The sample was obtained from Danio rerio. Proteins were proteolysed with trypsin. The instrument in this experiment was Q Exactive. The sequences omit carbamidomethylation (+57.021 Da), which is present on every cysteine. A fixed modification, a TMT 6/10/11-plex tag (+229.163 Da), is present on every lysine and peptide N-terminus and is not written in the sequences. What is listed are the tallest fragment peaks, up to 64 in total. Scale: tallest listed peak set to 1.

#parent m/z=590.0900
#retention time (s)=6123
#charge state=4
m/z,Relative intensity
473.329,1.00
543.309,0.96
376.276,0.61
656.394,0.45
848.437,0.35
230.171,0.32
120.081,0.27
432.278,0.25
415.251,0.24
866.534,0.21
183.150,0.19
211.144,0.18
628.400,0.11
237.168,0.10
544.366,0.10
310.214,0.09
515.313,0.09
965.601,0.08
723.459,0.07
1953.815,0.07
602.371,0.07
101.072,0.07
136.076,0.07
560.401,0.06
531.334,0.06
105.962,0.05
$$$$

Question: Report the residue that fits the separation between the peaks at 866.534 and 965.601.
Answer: The gap is 99.067, which matches valine (V), residue mass 99.068.

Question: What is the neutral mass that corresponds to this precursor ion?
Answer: 2356.331 Da, from (m/z − 1.00728) × 4.

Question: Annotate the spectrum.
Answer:
473.33	y2
543.31	b3
376.28	y1
656.39	b4
230.17	intact tag
120.08	imm F
415.25	b2
866.53	b6
183.15	int(LP-CO)
211.14	int(LP)
628.40	a4
237.17	y2++
544.37	y3
310.21	int(PLV)
515.31	a3
965.60	b7
101.07	imm Q

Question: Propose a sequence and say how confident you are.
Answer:
  ANQLPLVIEFTEQTAPK [very strong]

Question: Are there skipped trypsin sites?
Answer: No missed sites.